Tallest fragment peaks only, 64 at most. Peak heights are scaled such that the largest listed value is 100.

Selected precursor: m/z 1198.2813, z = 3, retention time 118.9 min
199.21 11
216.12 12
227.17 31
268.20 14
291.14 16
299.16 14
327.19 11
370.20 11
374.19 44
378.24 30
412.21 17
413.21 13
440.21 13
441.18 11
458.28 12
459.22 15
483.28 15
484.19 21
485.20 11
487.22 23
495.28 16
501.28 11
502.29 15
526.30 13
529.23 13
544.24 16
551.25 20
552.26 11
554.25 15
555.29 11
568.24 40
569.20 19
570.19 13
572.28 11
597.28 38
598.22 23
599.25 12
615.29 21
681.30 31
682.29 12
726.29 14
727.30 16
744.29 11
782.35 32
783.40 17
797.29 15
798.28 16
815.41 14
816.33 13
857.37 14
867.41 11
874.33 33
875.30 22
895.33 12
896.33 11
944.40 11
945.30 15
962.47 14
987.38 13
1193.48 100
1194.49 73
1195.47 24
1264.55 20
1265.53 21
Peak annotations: 291.14 y3 +GSK | 378.24 y4 +S | 568.24 y5 +W(kyn) | 681.30 y6 +L | 782.35 y7 +T | 895.33 y8 +L | 1193.48 y11 +PSN | 1264.55 y12 +A | 502.29 b5 | 615.29 b6 +I | 744.29 b7 +E | 815.41 b8 +A | 962.47 b9 +F | 216.12 y2-H2O | 551.25 y5-NH3 | 484.19 b5-H2O | 726.29 b7-H2O | 727.30 b7-NH3 | 797.29 b8-H2O | 798.28 b8-NH3 | 944.40 b9-H2O | 597.28 b6-H2O or y11^2 | 569.20 y5 M+1 | 682.29 y6 M+1 | 783.40 y7 M+1 | 1194.49 y11 M+1
Putative IDs:
#1 ASQNTIEAFGPLLPEFLGGSADLAPSNLTLW(kyn)SGSK	40%
Precursor neutral mass: 3591.822 Da

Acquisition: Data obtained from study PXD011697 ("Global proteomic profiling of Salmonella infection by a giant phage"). Sample organism: Salmonella phage SPN3US. Recorded for this sample: material: cells; medium: M9CA medium with glucose. Proteins were subjected to digestion with trypsin. Mass spectrometer: Orbitrap Fusion Lumos. Fragment masses are of low resolution, good to about 0.5 m/z.